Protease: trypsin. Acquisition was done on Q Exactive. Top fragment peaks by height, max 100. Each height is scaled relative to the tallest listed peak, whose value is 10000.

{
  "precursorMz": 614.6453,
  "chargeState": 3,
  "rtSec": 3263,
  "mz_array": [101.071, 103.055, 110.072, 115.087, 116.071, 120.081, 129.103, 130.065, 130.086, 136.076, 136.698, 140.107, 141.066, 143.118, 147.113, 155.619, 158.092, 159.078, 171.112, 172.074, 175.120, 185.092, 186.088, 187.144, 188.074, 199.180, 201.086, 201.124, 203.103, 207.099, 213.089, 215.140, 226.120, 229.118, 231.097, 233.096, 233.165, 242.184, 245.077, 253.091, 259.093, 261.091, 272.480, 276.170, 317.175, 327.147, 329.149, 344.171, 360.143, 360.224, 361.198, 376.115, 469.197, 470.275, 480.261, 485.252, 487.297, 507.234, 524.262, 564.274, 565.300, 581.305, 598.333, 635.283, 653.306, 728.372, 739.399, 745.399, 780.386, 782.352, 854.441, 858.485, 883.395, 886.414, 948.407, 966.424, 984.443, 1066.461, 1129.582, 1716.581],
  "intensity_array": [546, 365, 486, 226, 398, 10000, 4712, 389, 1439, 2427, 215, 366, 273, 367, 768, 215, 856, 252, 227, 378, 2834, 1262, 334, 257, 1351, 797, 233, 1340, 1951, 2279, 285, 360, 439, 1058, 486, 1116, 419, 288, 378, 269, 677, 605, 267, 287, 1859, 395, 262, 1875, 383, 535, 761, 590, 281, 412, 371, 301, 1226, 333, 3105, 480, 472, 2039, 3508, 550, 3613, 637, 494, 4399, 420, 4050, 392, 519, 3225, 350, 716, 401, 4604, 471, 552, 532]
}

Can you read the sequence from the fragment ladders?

The precursor, m/z 614.6453 with charge state 3+, has neutral mass 1840.914 Da.

The y-ion series, read from the C-terminus, with a start of 19.018 (water plus a proton):
y1 175.120: +156.102 = R
y2 361.198: +186.078 = W
y3 524.262: +163.064 = Y
y4 653.306: +129.044 = E
y5 782.352: +129.046 = E
y6 883.395: +101.043 = T
y7 984.443: +101.048 = T
Gap from the last y ion to MH+: 857.48 = a gap of unknown composition

For the b series, read from the N-terminus and start from a proton (1.007):
b ion 470.275: +469.268 = a gap of unknown composition
b ion 598.333: +128.058 = Q
b ion 745.399: +147.066 = F
b ion 858.485: +113.086 = L/I

Partial sequence: <gap 469.268>QFLTTEEYWR. Read L as L or I.

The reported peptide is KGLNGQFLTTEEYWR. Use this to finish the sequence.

469.268 = KGLNG (calculated 469.265)
Calculated mass 1840.911 Da; observed 1840.914 Da.

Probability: 99%
Matched peaks: imm(Q) 101.071 | imm(F) 120.081 | imm(Y) 136.076 | internal GL-CO 143.118 | y1-NH3 158.092 | internal GL 171.112 | y1 175.120 | internal TT-H2O 185.092 | internal GQ 186.088 | internal LT-CO 187.144 | internal TT 203.103 | internal TE-H2O 213.089 | internal LT 215.140 | internal TE 231.097 | internal EE 259.093 | y2-NH3 344.171 | internal TEE 360.143 | y2 361.198 | b5 470.275 | y3-NH3 507.234 | y3 524.262 | b6-NH3 581.305 | b6 598.333 | y4 653.306 | b7-NH3 728.372 | b7 745.399 | y5 782.352 | b8 858.485 | y6 883.395 | y7-H2O 966.424 | y7 984.443